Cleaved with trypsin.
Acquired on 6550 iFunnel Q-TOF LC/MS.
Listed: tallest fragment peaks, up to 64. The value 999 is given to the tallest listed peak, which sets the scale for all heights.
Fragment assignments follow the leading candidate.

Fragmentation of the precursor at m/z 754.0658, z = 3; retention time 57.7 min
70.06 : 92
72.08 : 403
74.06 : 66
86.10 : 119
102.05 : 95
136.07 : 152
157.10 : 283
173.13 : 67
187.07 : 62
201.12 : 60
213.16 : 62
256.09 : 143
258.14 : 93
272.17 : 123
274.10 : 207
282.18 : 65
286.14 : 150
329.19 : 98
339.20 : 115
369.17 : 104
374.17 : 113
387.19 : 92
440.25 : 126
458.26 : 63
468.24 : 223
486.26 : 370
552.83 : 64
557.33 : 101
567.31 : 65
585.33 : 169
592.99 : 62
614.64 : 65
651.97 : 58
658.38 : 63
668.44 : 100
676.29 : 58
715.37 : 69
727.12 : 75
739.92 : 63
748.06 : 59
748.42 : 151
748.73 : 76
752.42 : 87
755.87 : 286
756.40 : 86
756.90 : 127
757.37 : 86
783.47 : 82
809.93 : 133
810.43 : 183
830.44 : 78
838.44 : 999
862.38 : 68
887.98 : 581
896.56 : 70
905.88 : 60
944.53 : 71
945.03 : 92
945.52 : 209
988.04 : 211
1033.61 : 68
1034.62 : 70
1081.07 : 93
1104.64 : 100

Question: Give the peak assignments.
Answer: 70.06 Imm-P | 72.08 Imm-V | 86.10 Imm-L/I | 102.05 Imm-E | 157.10 b2 | 173.13 int(SL-CO) | 187.07 int(GE) | 201.12 int(SL) | 213.16 int(LV) | 256.09 int(GES-H2O) | 258.14 a3 | 272.17 y2 | 274.10 int(GES) | 286.14 b3 | 329.19 y3 | 387.19 int(GESL) | 458.26 a5 | 468.24 b5-H2O | 486.26 b5 | 552.83 y10 2+ | 557.33 a6 | 567.31 b6-H2O | 585.33 b6 | 668.44 y6 | 752.42 y14 2+ | 757.37 b8 | 783.47 y7 | 809.93 y15 2+ | 810.43 y15 2+ M+1 | 838.44 y16 2+ | 887.98 y17 2+ | 896.56 y8 | 944.53 y18 2+ | 945.03 y18 2+ M+1 | 988.04 y19 2+ | 1033.61 y9 | 1034.62 y9 M+1 | 1081.07 y21 2+ | 1104.64 y10

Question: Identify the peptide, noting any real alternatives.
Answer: VGESLVGDGNEVAHIDLIIGPR - secure, 99%

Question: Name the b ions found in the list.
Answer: b2, b3, b5, b6 and b8.

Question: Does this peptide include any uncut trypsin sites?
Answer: No site was missed.

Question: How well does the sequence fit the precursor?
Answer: That is an error of -4.6 ppm, since the calculated m/z is 754.0692.